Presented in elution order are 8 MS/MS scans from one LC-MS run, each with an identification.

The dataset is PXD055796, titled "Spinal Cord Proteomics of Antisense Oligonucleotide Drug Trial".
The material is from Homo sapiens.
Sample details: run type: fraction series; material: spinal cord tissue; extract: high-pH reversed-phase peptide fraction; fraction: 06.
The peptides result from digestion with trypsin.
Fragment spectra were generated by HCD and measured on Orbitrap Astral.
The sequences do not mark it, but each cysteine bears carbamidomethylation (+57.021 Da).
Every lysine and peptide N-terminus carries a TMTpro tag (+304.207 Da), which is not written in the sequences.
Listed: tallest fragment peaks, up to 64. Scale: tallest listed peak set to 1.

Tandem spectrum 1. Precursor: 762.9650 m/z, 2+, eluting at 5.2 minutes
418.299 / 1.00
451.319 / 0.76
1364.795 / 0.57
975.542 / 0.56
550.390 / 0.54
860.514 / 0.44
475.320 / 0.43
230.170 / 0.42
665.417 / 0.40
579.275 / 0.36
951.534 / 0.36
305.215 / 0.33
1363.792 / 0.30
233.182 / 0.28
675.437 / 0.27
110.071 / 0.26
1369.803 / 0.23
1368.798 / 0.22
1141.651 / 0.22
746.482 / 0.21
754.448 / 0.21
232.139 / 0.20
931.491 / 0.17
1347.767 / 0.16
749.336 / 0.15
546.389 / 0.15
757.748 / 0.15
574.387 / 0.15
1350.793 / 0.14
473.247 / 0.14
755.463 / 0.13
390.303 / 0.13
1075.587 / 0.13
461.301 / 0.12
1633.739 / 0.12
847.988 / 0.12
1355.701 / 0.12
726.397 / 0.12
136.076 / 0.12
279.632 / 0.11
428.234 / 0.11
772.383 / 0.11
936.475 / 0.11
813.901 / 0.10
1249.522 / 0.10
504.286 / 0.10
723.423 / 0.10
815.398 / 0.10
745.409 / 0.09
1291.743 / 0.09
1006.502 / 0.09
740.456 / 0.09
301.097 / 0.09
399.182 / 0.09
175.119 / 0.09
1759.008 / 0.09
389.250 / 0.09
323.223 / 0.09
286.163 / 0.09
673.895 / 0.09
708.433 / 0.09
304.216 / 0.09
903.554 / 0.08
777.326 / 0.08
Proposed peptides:
1. LGVTANDVK	high, 99%
Precursor error: -0.9 ppm
Share of listed intensity explained: 45%
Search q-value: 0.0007
Precursor neutral mass: 1523.915 Da
Peak assignments:
  451.319 y1
  550.390 y2
  665.417 y3
  951.534 y6
  418.299 b1
  475.320 b2
  574.387 b3
  675.437 b4
  746.482 b5
  860.514 b6
  975.542 b7
  390.303 a1
  546.389 a3
  754.448 p-17(2+)
  305.215 intact tag

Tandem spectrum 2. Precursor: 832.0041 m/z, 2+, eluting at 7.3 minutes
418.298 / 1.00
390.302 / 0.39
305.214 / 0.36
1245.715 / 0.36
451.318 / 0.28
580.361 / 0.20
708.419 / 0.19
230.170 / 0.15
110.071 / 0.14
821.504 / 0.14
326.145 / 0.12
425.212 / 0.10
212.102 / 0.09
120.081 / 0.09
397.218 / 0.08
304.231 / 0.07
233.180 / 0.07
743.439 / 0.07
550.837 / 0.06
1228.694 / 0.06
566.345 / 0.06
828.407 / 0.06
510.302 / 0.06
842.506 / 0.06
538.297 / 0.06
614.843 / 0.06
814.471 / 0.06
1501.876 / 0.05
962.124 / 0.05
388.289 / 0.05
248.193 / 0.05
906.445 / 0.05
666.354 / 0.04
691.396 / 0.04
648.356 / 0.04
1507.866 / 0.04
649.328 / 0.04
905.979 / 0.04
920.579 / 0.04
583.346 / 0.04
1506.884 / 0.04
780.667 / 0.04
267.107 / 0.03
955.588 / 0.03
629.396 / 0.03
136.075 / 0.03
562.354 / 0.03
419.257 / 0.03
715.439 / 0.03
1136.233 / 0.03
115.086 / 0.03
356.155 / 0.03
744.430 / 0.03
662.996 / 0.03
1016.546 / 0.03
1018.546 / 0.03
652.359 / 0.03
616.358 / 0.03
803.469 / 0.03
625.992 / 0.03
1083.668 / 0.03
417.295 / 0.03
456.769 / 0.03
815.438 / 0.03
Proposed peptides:
1. LPNNVLQEK	high, 99%
Precursor error: -1.5 ppm
Share of listed intensity explained: 66%
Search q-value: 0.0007
Precursor neutral mass: 1661.994 Da
Peak assignments:
  451.318 y1
  580.361 y2
  708.419 y3
  821.504 y4
  920.579 y5
  1245.715 y8
  418.298 b1
  629.396 b3
  743.439 b4
  842.506 b5
  955.588 b6
  562.354 y2-18
  691.396 y3-17
  1228.694 y8-17
  614.843 y8-17(2+)
  390.302 a1
  715.439 a4
  212.102 internal PN
  326.145 internal PNN
  425.212 internal PNNV
  538.297 internal PNNVL
  666.354 internal PNNVLQ
  305.214 intact tag

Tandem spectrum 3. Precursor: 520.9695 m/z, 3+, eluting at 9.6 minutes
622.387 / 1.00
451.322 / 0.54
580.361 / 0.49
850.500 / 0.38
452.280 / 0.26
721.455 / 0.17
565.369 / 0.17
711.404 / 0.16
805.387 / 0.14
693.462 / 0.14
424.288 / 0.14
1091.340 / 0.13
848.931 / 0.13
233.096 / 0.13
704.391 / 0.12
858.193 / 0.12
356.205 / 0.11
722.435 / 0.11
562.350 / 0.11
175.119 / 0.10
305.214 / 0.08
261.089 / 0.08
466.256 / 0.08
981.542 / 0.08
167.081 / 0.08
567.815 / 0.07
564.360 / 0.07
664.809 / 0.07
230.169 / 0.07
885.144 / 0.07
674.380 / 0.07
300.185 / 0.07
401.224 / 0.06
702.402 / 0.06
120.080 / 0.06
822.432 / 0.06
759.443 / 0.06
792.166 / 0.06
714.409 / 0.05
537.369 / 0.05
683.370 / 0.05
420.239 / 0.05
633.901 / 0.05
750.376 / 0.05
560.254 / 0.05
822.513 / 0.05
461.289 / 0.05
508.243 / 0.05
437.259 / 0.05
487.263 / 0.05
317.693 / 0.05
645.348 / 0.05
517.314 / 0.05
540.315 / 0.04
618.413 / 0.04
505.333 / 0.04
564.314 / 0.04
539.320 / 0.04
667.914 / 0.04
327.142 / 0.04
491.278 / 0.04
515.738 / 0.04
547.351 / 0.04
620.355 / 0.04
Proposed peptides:
1. FLGVEMEK	high, 99%
Precursor error: -0.8 ppm
Share of listed intensity explained: 60%
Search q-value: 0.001
Precursor neutral mass: 1559.887 Da
Peak assignments:
  451.322 y1
  580.361 y2
  711.404 y3
  356.205 y3(2+)
  452.280 b1
  565.369 b2
  622.387 b3
  721.455 b4
  850.500 b5
  981.542 b6
  562.350 y2-18
  822.432 y4-18
  547.351 b2-18
  424.288 a1
  537.369 a2
  693.462 a4
  233.096 internal EM-28
  261.089 internal EM
  120.080 imm. F
  305.214 intact tag

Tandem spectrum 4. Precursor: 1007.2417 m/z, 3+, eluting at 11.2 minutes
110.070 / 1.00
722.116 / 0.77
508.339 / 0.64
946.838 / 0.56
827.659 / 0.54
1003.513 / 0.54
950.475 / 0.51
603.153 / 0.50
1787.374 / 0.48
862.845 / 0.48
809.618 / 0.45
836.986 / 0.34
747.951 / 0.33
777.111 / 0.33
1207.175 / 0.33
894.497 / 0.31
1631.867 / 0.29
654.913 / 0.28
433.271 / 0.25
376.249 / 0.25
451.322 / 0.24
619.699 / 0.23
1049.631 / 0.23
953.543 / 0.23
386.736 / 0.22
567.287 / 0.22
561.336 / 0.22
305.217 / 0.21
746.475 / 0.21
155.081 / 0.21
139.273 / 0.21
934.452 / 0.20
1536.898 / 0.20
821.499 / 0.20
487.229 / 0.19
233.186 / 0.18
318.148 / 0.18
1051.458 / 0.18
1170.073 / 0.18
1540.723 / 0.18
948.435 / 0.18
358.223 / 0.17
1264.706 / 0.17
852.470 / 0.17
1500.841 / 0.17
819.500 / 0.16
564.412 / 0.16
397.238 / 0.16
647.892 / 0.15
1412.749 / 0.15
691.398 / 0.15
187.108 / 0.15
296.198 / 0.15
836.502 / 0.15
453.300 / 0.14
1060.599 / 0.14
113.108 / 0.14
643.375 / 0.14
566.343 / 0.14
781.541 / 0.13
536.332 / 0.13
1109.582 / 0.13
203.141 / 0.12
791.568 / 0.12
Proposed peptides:
1. AVSEYVSSIKDPSNLDVVGK	fairly high, 90%
Precursor error: -0.9 ppm
Share of listed intensity explained: 16%
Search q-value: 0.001
Precursor neutral mass: 3018.703 Da
Peak assignments:
  451.322 y1
  508.339 y2
  821.499 y5
  376.249 b1
  691.398 b4
  836.986 b10(2+)
  894.497 b11(2+)
  1207.175 b17(2+)
  1264.706 y18-17(2+)
  1109.582 b8-18

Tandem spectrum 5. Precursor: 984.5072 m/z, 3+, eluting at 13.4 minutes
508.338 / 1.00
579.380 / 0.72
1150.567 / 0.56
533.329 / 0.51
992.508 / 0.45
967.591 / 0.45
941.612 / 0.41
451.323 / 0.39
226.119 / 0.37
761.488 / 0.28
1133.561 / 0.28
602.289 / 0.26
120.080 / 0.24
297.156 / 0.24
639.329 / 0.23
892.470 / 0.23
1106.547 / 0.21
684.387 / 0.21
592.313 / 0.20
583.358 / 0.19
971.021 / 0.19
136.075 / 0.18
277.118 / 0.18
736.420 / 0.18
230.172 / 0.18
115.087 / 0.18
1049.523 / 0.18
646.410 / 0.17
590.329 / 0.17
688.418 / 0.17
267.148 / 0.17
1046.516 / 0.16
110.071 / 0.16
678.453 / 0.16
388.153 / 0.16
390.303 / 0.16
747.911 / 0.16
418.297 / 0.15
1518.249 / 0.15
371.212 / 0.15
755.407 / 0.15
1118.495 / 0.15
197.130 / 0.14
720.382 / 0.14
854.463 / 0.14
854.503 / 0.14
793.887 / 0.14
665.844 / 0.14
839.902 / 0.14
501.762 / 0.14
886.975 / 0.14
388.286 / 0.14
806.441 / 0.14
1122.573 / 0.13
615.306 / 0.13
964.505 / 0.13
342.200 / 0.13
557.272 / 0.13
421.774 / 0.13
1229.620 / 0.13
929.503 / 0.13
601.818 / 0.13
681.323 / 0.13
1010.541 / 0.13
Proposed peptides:
1. LDICGEGTPQATGFFEVM(ox)VAGK	high, 99%
Precursor error: -2.3 ppm
Share of listed intensity explained: 47%
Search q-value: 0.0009
Precursor neutral mass: 2950.500 Da
Peak assignments:
  451.323 y1
  508.338 y2
  579.380 y3
  678.453 y4
  418.297 b1
  533.329 b2
  646.410 b3
  806.441 b4
  992.508 b6
  1049.523 b7
  1150.567 b8
  761.488 y5-64
  592.313 y8-17(2+)
  665.844 y9-17(2+)
  892.470 y14-18(2+)
  1229.620 b9-18
  390.303 a1
  964.505 a6
  1122.573 a8
  297.156 internal PQA
  602.289 internal PQATGF
  120.080 imm. F

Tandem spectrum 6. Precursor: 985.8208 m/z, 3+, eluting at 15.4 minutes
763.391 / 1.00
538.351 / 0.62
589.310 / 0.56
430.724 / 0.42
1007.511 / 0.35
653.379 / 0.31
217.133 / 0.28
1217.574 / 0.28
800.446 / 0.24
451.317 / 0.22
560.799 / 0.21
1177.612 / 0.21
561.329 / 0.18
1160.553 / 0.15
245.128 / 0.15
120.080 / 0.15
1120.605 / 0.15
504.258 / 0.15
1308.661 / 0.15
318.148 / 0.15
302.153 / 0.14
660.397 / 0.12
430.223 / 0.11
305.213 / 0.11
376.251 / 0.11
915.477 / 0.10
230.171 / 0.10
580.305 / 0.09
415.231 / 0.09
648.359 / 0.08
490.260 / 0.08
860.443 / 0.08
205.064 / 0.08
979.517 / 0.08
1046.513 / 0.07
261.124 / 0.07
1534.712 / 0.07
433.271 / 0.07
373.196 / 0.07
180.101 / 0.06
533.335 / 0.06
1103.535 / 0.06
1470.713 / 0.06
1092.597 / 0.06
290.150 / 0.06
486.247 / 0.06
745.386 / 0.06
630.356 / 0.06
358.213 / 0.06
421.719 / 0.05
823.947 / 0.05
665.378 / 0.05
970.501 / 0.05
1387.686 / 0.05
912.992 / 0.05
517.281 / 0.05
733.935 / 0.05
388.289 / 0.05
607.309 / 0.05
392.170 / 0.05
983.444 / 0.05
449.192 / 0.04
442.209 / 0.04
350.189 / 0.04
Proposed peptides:
1. AGQSDPFLGMIM(ox)GLGGGMDFDSK	high, 98%
Precursor error: -2.3 ppm
Share of listed intensity explained: 70%
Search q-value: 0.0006
Precursor neutral mass: 2954.441 Da
Peak assignments:
  451.317 y1
  538.351 y2
  653.379 y3
  800.446 y4
  915.477 y5
  1046.513 y6
  1103.535 y7
  1160.553 y8
  1217.574 y9
  1387.686 y11
  1534.712 y12
  376.251 b1
  433.271 b2
  561.329 b3
  648.359 b4
  763.391 b5
  860.443 b6
  1007.511 b7
  1120.605 b8
  1177.612 b9
  1308.661 b10
  1470.713 y12-64
  630.356 b4-18
  745.386 b5-18
  533.335 a3
  979.517 a7
  1092.597 a8
  205.064 internal M(ox)G
  217.133 internal PF-28
  245.128 internal PF
  261.124 internal IM(ox)
  302.153 internal LGM
  318.148 internal IM(ox)G
  358.213 internal PFL
  392.170 internal MIM(ox)
  415.231 internal PFLG
  120.080 imm. F
  305.213 intact tag

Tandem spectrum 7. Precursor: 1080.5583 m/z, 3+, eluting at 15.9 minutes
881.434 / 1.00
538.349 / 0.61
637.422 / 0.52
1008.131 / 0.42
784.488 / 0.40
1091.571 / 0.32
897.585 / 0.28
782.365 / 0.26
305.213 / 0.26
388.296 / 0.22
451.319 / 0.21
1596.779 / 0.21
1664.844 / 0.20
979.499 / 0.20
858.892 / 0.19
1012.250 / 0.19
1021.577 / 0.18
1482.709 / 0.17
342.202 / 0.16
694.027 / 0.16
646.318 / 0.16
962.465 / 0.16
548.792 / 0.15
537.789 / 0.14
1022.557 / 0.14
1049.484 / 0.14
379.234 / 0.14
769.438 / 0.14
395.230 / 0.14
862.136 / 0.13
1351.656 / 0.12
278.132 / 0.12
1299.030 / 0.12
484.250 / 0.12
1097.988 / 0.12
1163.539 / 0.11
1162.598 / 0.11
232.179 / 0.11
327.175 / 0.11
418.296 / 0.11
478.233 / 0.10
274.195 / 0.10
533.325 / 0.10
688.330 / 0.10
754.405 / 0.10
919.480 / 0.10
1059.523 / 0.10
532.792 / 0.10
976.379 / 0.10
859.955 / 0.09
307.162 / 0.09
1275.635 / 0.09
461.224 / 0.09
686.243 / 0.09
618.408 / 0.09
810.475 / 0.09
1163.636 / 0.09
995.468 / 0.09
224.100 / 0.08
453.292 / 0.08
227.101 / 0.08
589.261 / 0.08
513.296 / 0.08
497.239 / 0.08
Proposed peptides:
1. CSTEVPLMCVNYDQLDLLFVSK	fairly high, 90%
Precursor error: -1.3 ppm
Share of listed intensity explained: 34%
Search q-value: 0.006
Precursor neutral mass: 3238.653 Da
Peak assignments:
  451.319 y1
  538.349 y2
  637.422 y3
  784.488 y4
  782.365 b4
  881.434 b5
  1091.571 b7
  342.202 internal LDL
  305.213 intact tag

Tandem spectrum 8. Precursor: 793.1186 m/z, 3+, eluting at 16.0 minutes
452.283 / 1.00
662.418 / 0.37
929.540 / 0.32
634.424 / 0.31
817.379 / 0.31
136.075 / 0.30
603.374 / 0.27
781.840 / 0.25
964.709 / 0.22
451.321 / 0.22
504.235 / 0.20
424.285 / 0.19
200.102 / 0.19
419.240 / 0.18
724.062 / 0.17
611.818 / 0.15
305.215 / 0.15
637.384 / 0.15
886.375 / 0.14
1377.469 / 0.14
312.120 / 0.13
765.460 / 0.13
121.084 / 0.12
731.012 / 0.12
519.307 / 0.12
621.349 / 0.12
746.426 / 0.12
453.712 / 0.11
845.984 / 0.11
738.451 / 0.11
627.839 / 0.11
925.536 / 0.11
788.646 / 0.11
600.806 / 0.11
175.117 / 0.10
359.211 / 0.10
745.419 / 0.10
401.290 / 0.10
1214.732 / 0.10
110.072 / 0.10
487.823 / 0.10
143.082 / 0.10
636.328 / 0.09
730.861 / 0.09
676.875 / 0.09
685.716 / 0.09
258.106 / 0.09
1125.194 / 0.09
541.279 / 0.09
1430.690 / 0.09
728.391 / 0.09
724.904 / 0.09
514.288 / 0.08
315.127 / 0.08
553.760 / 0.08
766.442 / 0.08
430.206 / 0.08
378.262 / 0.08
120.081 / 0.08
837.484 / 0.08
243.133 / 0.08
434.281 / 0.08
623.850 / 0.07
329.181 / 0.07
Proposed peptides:
1. GLQYAAQEGLLALQSELLR	fairly high, 90%
Precursor error: +0.1 ppm
Share of listed intensity explained: 17%
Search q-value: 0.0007
Precursor neutral mass: 2376.334 Da
Peak assignments:
  175.117 y1
  401.290 y3
  745.419 y6
  929.540 y8
  603.374 b3
  766.442 b4
  837.484 b5
  728.391 y6-17
  136.075 imm. Y
  305.215 intact tag